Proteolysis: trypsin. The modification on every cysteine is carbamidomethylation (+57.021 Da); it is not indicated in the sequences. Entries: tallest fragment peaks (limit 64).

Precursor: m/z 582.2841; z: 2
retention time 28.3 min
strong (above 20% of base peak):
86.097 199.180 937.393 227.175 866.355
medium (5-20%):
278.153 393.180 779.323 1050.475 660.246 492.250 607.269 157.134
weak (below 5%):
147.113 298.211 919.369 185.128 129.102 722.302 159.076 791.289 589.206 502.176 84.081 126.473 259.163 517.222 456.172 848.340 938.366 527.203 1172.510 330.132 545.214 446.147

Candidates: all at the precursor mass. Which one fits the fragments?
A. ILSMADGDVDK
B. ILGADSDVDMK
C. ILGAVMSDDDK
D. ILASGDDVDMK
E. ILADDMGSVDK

Which one? D, ILASGDDVDMK. Count of matched b and y ions: 4 for A, 8 for B, 4 for C, 12 for D and 6 for E.

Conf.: confident
Marked peaks: L/I immonium = 86.097; a2 = 199.180; y9 = 937.393; b2 = 227.175; y8 = 866.355; y2 = 278.153; y3 = 393.180; y7 = 779.323; y10 = 1050.475; y4 = 492.250; y5 = 607.269; internal LA-28 = 157.134; y1 = 147.113; b3 = 298.211; internal LA = 185.128; y1-18 = 129.102; y6 = 722.302; internal AS = 159.076; K-17 immonium = 84.081; y8-18 = 848.340